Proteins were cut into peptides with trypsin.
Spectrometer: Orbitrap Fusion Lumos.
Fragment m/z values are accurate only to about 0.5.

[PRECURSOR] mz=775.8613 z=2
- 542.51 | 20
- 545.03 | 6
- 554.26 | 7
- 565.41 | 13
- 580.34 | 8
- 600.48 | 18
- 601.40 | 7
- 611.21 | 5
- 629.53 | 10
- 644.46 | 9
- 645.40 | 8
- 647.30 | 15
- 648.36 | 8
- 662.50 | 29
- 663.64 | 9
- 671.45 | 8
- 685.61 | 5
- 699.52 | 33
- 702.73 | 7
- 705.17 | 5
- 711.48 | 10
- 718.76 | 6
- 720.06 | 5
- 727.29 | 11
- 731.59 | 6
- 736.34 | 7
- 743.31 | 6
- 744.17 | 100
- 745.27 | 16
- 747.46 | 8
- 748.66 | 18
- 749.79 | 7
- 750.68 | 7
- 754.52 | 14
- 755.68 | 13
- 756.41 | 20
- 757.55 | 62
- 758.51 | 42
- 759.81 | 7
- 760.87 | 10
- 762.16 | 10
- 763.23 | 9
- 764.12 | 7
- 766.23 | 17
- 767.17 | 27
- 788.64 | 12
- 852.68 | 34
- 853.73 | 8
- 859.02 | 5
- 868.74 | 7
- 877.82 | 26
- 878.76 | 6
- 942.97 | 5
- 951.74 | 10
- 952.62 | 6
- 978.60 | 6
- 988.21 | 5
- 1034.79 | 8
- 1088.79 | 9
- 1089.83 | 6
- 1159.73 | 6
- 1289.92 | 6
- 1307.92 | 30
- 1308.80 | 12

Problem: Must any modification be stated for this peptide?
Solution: Yes, the peptide bears oxidation on M8.

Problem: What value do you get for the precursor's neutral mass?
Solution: It comes to 1549.708 Da, via (m/z − 1.00728) × 2.

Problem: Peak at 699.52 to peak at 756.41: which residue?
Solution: Here the gap is 56.89, a match for glycine (G) with its residue mass of 57.02.

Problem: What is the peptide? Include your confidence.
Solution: {"VYEAHVGM(ox)SSTEPK": "99%"}

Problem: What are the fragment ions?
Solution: y8 at 852.68, y9 at 951.74, y10 at 1088.79, y10²⁺ at 545.03, y11 at 1159.73, b5 at 600.48, b6 at 699.52, b7 at 756.41, b12 at 1307.92, a6 at 671.45, precursor-H2O²⁺ at 767.17, b5 M+1 at 601.40, y8 M+1 at 853.73, y9 M+1 at 952.62, y10 M+1 at 1089.83, b12 M+1 at 1308.80

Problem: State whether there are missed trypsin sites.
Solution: No, none.